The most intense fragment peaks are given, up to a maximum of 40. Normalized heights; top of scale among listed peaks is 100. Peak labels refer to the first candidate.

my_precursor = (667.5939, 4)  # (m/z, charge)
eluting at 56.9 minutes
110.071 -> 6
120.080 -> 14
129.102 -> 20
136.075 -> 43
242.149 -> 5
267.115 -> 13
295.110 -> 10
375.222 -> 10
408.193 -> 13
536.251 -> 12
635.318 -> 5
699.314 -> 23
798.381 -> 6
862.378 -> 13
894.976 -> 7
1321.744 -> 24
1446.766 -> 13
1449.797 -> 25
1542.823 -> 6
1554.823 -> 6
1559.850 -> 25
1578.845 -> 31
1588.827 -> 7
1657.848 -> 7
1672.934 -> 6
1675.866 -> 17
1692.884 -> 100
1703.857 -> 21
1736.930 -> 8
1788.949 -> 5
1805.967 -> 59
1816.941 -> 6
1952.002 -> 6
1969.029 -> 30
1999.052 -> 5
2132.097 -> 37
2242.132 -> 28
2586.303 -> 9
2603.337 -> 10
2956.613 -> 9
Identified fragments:
120.080: imm F
136.075: imm Y
242.149: internal LQ
267.115: a2
295.110: b2
375.222: y3
408.193: b3
536.251: b4
635.318: b5-CH4SO
699.314: b5
798.381: b6-CH4SO
862.378: b6
894.976: y15-NH3(2+)
1321.744: y11
1449.797: y12
1578.845: y13
1675.866: y14-NH3
1692.884: y14
1788.949: y15-NH3
1805.967: y15
1952.002: y16-NH3
1969.029: y16
2132.097: y17
2242.132: y18-H2O
Candidate: M(ox)FLQYYLNEQGERVYTLKKLD
Conf.: confident
Modifications: oxidation on M1 | Monoisotopic mass: 2666.3414 Da | Share of listed intensity explained: 77% | Backbone bonds with an ion: 10 of 20 | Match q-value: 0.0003 | Protein: H/ACA ribonucleoprotein complex subunit 3 (NOP10, Q3ZBF2) | Neutral mass: 2666.346 Da | Stretches of unproven order: M1-F2, G11-K18, K19-D21

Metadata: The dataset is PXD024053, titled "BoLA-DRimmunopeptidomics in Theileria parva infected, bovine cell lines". Organism of origin: Bos taurus. The workflow contained no protease digestion step.